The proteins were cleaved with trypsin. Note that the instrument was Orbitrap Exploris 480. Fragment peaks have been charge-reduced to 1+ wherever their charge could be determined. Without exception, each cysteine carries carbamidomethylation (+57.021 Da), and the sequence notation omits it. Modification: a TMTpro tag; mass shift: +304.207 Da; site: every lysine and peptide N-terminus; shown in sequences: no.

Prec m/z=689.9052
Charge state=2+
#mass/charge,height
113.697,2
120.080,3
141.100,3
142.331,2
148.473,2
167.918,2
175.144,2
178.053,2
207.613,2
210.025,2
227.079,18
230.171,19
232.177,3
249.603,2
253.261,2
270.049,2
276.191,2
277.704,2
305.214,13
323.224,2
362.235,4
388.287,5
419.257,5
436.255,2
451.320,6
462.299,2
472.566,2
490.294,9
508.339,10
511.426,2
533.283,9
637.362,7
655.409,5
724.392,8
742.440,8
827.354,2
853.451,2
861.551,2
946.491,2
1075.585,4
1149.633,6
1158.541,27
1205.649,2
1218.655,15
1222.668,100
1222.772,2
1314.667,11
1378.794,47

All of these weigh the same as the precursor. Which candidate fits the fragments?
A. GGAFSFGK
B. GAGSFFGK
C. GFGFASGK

GGAFSFGK, choice A.

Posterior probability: 0.99
Annotated peaks: y1 (451.320), y2 (508.339), y3 (655.409), y4 (742.440), b1 (362.235), b2 (419.257), b3 (490.294), b4 (637.362), b5 (724.392), y5-H2O++ (436.255), b6-H2O (853.451), a3 (462.299), prec (1378.794), F immonium (120.080), whole tag (305.214)